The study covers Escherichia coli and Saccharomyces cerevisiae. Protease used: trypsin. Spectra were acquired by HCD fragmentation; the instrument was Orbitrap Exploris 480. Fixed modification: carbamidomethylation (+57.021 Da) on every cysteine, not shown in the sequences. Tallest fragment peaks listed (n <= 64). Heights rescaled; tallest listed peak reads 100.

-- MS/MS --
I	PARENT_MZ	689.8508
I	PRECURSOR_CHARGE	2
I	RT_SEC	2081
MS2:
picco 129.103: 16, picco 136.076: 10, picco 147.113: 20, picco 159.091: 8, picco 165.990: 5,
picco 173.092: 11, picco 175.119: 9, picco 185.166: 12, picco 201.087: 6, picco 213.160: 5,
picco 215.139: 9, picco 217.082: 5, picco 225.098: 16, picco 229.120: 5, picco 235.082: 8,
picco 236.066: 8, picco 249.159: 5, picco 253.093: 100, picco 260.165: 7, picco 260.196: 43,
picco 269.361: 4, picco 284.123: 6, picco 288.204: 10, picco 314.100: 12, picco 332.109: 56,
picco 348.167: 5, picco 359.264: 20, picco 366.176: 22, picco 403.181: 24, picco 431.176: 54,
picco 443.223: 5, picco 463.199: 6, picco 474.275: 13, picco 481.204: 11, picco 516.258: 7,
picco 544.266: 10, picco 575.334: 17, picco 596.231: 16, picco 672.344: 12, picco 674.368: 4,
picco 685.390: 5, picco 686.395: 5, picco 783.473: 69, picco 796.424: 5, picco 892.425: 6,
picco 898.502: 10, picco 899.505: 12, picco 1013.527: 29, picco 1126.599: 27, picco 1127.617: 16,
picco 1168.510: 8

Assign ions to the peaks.
175.119 y1, 288.204 y2, 783.473 y7, 898.502 y8, 1013.527 y9, 253.093 b2, 366.176 b3, 481.204 b4, 596.231 b5, 235.082 b2-H2O, 348.167 b3-H2O, 463.199 b4-H2O, 225.098 a2, 185.166 internal-VI-CO, 213.160 internal-VI, 229.120 internal-LD

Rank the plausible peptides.
DHLDDPVIGELR (confidence 99%)

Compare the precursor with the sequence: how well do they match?
m/z calculated: 689.8517. Resulting error: -1.3 ppm.

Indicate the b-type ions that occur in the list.
b2, b3, b4 and b5.

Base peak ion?
The peak at m/z 253.093 belongs to b2, i.e. the first 2 residues (DH), charge 1+.

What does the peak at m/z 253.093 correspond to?
The ion b2 accounts for m/z 253.093: the first 2 residues (DH), charge 1+.